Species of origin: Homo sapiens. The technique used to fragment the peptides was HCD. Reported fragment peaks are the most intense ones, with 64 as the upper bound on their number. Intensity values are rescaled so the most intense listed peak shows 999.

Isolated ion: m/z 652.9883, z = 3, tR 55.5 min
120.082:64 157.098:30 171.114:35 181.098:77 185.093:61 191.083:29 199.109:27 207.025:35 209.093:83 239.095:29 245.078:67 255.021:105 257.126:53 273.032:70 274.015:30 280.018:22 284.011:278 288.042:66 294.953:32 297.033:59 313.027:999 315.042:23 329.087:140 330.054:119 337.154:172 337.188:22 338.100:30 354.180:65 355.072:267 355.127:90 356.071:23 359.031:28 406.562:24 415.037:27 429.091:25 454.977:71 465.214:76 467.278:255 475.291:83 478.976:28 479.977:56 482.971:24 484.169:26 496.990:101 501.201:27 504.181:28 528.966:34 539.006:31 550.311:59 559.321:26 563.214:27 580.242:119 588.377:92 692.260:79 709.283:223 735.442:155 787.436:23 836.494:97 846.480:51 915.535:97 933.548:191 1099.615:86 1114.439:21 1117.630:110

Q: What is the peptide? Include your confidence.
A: {"[Gln->pyro-Glu]-QPQQDEMPSPTFLTQVK": 0.99}

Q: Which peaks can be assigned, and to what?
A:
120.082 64 immonium F
157.098 30 none
171.114 35 none
181.098 77 a2
185.093 61 none
191.083 29 b2-H2O
199.109 27 none
207.025 35 none
209.093 83 b2
239.095 29 none
245.078 67 none
255.021 105 none
257.126 53 none
273.032 70 none
274.015 30 none
280.018 22 none
284.011 278 none
288.042 66 none
294.953 32 none
297.033 59 none
313.027 999 none
315.042 23 none
329.087 140 none
330.054 119 none
337.154 172 b3
337.188 22 none
338.100 30 none
354.180 65 PQQ internal
355.072 267 none
355.127 90 none
356.071 23 none
359.031 28 none
406.562 24 none
415.037 27 none
429.091 25 none
454.977 71 none
465.214 76 b4
467.278 255 y8^2
475.291 83 y4
478.976 28 none
479.977 56 none
482.971 24 none
484.169 26 none
496.990 101 none
501.201 27 QQDE internal
504.181 28 QDEM internal
528.966 34 none
539.006 31 none
550.311 59 y10-H2O^2
559.321 26 y10^2
563.214 27 b5-NH3
580.242 119 b5
588.377 92 y5
692.260 79 b6-NH3
709.283 223 b6
735.442 155 y6
787.436 23 none
836.494 97 y7
846.480 51 none
915.535 97 y8-H2O
933.548 191 y8
1099.615 86 y10-H2O
1114.439 21 none
1117.630 110 y10

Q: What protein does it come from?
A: Apolipoprotein C-II (APOC2, P02655), residues 25 to 41.